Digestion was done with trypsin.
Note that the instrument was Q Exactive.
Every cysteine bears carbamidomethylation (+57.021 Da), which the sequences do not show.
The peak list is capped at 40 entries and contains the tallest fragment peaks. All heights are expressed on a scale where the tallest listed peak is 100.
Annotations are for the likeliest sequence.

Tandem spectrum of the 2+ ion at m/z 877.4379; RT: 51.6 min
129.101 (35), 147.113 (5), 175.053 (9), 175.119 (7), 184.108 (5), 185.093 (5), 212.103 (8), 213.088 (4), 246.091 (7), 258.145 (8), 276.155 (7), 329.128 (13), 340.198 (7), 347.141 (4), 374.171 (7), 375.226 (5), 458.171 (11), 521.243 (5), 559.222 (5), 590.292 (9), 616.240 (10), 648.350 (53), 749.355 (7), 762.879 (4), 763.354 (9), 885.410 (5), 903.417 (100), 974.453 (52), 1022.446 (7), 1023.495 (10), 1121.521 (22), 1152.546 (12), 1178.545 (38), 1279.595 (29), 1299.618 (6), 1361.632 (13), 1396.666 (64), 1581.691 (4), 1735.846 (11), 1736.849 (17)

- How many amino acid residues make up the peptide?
  Length: 15 residues.

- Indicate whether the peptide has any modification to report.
  No, there is none to report.

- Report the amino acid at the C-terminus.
  K (lysine).

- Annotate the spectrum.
  129.101  y1-18
147.113  y1
212.103  b2-18
213.088  b2-17
258.145  y2-18
276.155  y2
340.198  b3-18
374.171  internal PFE
375.226  y3
521.243  internal PFEF
749.355  internal PFEFLD
762.879  y13^2
763.354  y7
1023.495  y9
1152.546  y10
1299.618  y11
1361.632  b12-18
1396.666  y12

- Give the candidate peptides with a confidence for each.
  QTKPFEFLDSADVEK [99%]

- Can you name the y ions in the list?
  y1, y2, y3, y7, y9, y10, y11, y12 and y13.